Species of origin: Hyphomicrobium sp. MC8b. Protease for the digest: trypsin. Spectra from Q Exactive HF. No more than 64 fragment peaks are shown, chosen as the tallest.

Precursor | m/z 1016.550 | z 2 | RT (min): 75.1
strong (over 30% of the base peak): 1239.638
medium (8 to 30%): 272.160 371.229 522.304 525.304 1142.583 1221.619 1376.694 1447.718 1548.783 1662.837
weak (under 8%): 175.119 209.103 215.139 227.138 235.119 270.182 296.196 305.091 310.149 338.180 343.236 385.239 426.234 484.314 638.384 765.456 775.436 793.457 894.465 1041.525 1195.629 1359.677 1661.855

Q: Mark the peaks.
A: 175.119 = y1, 338.180 = y2, 522.304 = y4, 894.465 = y8, 1041.525 = y9, 1142.583 = y10, 1239.638 = y11, 1376.694 = y12, 1447.718 = y13, 1548.783 = y14, 1661.855 = y15, 272.160 = b3, 371.229 = b4, 484.314 = b5, 793.457 = b8, 1195.629 = b12, 1221.619 = y11-18, 1359.677 = y12-17, 638.384 = b7-18, 775.436 = b8-18, 343.236 = a4, 765.456 = a8, 209.103 = internal AH, 215.139 = internal LT, 235.119 = internal HP, 270.182 = internal GIV, 310.149 = internal TAH

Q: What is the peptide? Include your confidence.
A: TGIVLTAHPTFGLSDALYR
Assignment confidence: secure, 99%